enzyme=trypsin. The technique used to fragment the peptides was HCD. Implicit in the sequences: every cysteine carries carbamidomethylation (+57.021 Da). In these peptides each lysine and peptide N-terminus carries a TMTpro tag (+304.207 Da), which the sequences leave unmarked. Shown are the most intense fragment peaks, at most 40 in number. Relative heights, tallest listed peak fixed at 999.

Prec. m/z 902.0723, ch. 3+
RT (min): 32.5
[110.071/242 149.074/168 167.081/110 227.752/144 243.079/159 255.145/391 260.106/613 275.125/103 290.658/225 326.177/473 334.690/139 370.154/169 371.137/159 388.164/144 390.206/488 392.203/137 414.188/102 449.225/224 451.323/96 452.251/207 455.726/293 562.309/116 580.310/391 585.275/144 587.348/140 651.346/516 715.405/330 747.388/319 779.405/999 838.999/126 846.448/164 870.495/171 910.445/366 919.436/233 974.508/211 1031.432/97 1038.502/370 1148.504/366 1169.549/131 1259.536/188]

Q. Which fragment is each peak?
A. y2 at 255.145, y3 at 392.203, y4 at 449.225, y5 at 562.309, y8 at 747.388, y10 at 919.436, y13 at 1148.504, b1 at 452.251, b2 at 580.310, b3 at 651.346, b4 at 779.405, b5 at 910.445, b6 at 1038.502, b7 at 1169.549, y14-NH3 at 1259.536, b3-CH4SO at 587.348, b4-CH4SO at 715.405, b5-CH4SO at 846.448, b6-CH4SO at 974.508, int QM at 260.106, int HH at 275.125, int QMQ at 388.164, immonium H at 110.071

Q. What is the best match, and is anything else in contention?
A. M(+15.99)QAQMQMQMQGGDGDGGALGHHV 99%